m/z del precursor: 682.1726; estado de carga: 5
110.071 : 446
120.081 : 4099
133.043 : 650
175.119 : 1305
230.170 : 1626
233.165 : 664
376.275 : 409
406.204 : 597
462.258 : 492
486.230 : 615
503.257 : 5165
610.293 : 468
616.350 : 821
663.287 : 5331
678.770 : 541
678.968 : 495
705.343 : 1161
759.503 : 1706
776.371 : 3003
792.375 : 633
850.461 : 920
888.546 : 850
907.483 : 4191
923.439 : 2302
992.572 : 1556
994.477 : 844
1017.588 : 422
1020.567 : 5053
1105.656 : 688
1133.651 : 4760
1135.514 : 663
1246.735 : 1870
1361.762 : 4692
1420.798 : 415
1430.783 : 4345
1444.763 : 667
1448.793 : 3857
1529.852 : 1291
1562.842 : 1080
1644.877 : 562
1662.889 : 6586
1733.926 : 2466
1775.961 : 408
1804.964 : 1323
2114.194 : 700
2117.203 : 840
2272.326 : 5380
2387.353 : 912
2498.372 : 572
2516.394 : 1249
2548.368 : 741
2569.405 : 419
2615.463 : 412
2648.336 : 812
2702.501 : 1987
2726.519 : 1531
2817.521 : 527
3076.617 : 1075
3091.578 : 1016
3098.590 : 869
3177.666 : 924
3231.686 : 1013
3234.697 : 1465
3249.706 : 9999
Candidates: {"[+229.1629]-TMQDSVEDFK[+229.1629]TK[+229.1629]YEEEINK[+229.1629]R": "99%"}
Mods: a TMT 6/10/11-plex tag on the N-terminus, a TMT 6/10/11-plex tag on K10, a TMT 6/10/11-plex tag on K12 and a TMT 6/10/11-plex tag on K19 | Formula: C138[13C]16H248N32[15N]4O47S | Calculated monoisotopic mass: 3405.8261 Da | Matched intensity: 24% | Bonds covered: 12 of 19 | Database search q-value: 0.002 | Protein: Keratin, type II cytoskeletal 4 (KRT4, P19013) | Protein's organism: Homo sapiens | Order not shown by the fragments: F9-E14, I17-K19
Identified fragments:
- 120.081: immonium F
- 175.119: y1
- 230.170: intact tag
- 462.258: b2
- 678.770: parent-NH3^5+
- 678.968: parent-NH3^5+ iso1
- 705.343: b4
- 759.503: y4
- 792.375: b5
- 888.546: y5
- 1017.588: y6
- 1135.514: b8
- 2272.326: y12
- 2387.353: y13
- 2498.372: y14-H2O
- 2516.394: y14
- 2615.463: y15
- 2648.336: b16
- 2702.501: y16
- 2817.521: y17
- 3076.617: y19

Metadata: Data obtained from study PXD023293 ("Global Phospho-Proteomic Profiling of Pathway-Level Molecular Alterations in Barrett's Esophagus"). The sample under study is from Homo sapiens. Sample conditions: material: esophageal biopsy; multiplexed: Barrett's esophagus, paired adjacent normal and non-Barrett's control biopsies. Protease: trypsin. Tandem mass spectra were obtained on Q Exactive HF-X. Multiply charged fragments may be listed at their singly charged m/z, since the data were charge-deconvoluted.